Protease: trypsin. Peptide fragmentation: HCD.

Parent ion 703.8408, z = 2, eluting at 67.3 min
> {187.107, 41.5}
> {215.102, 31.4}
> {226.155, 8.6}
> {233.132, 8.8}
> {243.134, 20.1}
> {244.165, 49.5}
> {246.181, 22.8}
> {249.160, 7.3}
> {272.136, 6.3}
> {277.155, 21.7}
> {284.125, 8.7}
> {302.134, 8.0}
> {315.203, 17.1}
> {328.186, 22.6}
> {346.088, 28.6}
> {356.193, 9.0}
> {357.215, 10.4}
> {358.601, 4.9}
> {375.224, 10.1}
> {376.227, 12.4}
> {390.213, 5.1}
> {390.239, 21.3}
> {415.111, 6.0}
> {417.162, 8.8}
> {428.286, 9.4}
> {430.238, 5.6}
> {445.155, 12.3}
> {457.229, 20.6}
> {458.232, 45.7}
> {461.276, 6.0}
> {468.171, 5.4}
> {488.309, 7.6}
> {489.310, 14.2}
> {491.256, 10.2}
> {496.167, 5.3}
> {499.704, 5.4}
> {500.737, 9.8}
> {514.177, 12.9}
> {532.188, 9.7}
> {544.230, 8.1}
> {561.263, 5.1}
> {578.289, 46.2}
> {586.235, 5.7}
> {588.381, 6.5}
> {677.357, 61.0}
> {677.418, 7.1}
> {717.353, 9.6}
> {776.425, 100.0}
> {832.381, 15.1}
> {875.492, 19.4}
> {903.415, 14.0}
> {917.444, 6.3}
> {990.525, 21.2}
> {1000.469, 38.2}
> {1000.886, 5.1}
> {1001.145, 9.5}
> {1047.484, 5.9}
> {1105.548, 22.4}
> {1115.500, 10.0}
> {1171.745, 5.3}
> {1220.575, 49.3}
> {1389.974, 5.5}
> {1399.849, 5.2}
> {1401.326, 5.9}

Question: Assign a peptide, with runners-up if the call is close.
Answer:
1. SVDN(+0.98)DVVVSTTNR - 0.99

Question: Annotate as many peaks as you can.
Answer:
mz,ion
187.107,b2
215.102,int VD
272.136,y2-NH3
284.125,b3-H2O
302.134,b3
346.088,int DN(+0.98)D
390.213,y3
417.162,b4
445.155,int VDN(+0.98)D
491.256,y4
514.177,b5-H2O
532.188,b5
561.263,y5-NH3
578.289,y5
677.357,y6
776.425,y7
875.492,y8
990.525,y9
1105.548,y10
1220.575,y11

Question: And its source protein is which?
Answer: 3-isopropylmalate dehydratase, large subunit, putative (CT0614, Q8KER8), residues 382 to 394.

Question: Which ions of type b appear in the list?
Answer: b2, b3, b4 and b5.